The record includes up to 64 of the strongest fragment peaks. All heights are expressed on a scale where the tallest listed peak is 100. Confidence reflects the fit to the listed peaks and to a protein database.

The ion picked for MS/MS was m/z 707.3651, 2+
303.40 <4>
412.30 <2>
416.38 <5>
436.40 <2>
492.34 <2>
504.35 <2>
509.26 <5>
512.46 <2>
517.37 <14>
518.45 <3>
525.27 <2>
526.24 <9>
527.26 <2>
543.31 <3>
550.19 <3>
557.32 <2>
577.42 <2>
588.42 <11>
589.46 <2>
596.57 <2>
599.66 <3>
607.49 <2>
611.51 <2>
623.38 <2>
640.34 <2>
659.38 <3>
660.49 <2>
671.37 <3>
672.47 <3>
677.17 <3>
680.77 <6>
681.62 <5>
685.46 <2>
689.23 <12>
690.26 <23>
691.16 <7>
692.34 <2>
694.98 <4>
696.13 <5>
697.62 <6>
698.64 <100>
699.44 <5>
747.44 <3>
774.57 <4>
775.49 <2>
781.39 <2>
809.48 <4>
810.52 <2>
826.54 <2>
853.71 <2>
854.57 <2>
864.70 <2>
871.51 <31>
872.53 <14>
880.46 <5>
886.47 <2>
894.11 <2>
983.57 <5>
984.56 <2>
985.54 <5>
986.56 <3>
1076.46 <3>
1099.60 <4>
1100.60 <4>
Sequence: QSVNNPWATIQR [confident]
PTMs: none
Molecular formula: C61H96N20O19
Theoretical neutral mass: 1412.7161 Da
Precursor mass error: -0.3 ppm
Share of listed intensity explained: 60%
Cleavages seen: 7 of 11
Neutral mass: 1412.716 Da
Residues the ladder does not order: Q1-V3, I10-R12
Fragment ions: y3 (416.38), y4 (517.37), y4 13C (518.45), b5-18 (525.27), b5-17 (526.24), b5-17 13C (527.26), b5 (543.31), y5 (588.42), y5 13C (589.46), b6-17 (623.38), b6 (640.34), parent-18^2 (698.64), y6 (774.57), y6 13C (775.49), b7-17 (809.48), b7-17 13C (810.52), y7 (871.51), y7 13C (872.53), b8-17 (880.46), y8 (985.54), y8 13C (986.56), y9 (1099.60), y9 13C (1100.60)

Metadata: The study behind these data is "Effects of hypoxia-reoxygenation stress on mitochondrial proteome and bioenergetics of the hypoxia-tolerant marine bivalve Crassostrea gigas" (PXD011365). The sample was sourced from Magallana gigas. Recorded for this sample: material: gill mitochondria; extract: phosphoprotein-enriched mitochondrial proteins. Cleaved with trypsin. Low-resolution MS/MS; allow 0.5 m/z on fragment masses.